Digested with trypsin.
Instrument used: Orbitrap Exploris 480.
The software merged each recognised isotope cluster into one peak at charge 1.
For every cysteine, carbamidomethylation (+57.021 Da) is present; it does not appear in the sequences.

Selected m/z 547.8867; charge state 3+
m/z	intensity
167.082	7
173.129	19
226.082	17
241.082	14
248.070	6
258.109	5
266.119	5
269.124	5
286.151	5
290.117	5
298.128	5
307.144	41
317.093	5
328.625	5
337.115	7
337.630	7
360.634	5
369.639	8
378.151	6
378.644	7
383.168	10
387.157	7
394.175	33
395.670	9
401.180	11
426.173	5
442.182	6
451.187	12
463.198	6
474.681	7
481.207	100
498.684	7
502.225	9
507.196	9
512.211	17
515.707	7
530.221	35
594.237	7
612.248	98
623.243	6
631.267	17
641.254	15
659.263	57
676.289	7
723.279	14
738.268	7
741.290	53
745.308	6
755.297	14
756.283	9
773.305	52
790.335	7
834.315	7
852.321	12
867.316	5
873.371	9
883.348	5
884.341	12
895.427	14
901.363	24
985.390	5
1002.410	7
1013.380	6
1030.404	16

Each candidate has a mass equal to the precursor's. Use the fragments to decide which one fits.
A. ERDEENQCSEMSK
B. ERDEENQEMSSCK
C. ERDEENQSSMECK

B, ERDEENQEMSSCK. Matched b and y ions by option: 9 for A, 15 for B and 10 for C.

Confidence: near certain, 99%
Ion assignments:
- 248.07: SC internal
- 258.11: QE internal
- 269.12: b2-NH3
- 286.15: b2
- 290.12: y2-NH3
- 307.14: y2
- 378.15: b6-H2O 2+
- 378.64: b6-NH3 2+
- 383.17: b3-H2O
- 387.16: b6 2+
- 394.18: y3
- 401.18: b3
- 426.17: y7-H2O 2+
- 442.18: b7-H2O 2+
- 451.19: b7 2+
- 463.20: y4-H2O
- 481.21: y4
- 502.23: a4
- 507.20: b8-NH3 2+
- 512.21: b4-H2O
- 515.71: b8 2+
- 530.22: b4
- 594.24: y5-H2O
- 612.25: y5
- 631.27: a5
- 641.25: b5-H2O
- 659.26: b5
- 723.28: y6-H2O
- 741.29: y6
- 745.31: a6
- 755.30: b6-H2O
- 756.28: b6-NH3
- 773.31: b6
- 852.32: y7-NH3
- 873.37: a7
- 883.35: b7-H2O
- 884.34: b7-NH3
- 901.36: b7
- 1002.41: a8
- 1013.38: b8-NH3
- 1030.40: b8